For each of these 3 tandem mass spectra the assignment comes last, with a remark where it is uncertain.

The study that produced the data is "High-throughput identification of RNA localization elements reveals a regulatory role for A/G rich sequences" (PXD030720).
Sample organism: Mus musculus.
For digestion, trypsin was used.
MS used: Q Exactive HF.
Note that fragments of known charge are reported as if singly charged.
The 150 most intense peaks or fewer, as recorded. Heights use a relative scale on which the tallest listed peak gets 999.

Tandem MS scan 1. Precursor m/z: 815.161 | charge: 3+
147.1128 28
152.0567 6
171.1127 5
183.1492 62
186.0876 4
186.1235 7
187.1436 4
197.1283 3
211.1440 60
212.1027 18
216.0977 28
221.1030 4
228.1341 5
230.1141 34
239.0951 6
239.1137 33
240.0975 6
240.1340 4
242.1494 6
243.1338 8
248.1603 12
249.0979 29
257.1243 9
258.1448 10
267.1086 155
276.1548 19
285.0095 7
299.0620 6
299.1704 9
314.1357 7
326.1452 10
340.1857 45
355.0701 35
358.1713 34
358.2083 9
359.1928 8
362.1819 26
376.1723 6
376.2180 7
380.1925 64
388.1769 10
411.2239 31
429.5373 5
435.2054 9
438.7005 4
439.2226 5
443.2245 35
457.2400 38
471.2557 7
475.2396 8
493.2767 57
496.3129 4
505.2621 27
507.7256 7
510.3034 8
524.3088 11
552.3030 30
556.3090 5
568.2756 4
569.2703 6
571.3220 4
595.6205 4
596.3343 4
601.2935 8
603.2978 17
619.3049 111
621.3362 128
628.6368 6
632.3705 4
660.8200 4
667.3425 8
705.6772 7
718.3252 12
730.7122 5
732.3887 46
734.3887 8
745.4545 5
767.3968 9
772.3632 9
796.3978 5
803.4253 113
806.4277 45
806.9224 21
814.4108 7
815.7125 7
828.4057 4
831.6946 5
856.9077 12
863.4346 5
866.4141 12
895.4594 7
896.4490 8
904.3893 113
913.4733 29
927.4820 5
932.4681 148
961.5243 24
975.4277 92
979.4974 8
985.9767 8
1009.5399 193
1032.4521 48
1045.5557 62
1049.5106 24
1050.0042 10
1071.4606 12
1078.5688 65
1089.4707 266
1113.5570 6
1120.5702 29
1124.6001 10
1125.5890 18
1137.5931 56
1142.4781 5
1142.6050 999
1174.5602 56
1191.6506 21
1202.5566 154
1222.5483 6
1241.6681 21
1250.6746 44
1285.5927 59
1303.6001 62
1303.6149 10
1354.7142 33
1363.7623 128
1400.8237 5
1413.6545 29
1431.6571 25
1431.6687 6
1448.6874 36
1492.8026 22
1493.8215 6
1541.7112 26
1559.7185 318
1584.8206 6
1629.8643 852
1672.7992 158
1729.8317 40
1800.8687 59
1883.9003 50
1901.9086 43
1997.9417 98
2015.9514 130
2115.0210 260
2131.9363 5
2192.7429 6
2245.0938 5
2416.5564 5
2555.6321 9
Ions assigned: 147.1128: y1 +K, 632.3705: y6, 745.4545: y7 +L, 242.1494: b2 +QL, 299.1704: b3 +G, 496.3129: b9²⁺
Peptide call: QLGLQLPLKTKAFFLLDGILSK (about even)

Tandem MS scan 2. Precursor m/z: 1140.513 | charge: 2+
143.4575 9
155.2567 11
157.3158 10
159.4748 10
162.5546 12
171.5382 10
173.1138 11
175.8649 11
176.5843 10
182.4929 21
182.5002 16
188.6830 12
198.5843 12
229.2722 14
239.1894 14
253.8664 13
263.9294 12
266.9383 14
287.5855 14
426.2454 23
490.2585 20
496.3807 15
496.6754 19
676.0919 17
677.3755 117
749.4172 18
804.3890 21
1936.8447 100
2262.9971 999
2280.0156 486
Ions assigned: 426.2454: y4, 677.3755: y7 +PPG, 1936.8447: y19, 2280.0156: parent
Peptide call: QSKPEDSAGAEDMEQPPGPGPR (about even)

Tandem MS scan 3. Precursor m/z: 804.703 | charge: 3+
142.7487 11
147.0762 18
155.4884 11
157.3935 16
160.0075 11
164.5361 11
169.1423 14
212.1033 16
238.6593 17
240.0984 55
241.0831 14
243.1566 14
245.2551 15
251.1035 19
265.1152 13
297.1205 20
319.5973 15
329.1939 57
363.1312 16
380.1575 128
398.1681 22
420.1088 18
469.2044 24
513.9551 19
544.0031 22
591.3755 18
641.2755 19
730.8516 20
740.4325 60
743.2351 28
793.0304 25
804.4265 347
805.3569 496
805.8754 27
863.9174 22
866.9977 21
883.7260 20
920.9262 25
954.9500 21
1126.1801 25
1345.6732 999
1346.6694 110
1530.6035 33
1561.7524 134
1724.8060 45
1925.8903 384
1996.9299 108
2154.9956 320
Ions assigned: 329.1939: y3 +PGR, 1345.6732: y14, 730.8516: y15²⁺ +D, 1561.7524: y16 +T, 1724.8060: y17 +Y, 1925.8903: y19 +SN, 1996.9299: y20 +A, 2154.9956: y22 +GT, 240.0984: b2-H2O, 241.0831: b2-NH3, 297.1205: b3-H2O, 398.1681: b4-H2O, 469.2044: b5-H2O, 212.1033: internal-PGG, 1346.6694: y14 M+1
Peptide call: EQGTASNYTDPGGTKETSSATPGR (highly likely)
Theoretical neutral mass: 2411.0837 Da; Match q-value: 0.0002; Source protein: AF4/FMR2 family member 4 (Aff4, Q9ESC8)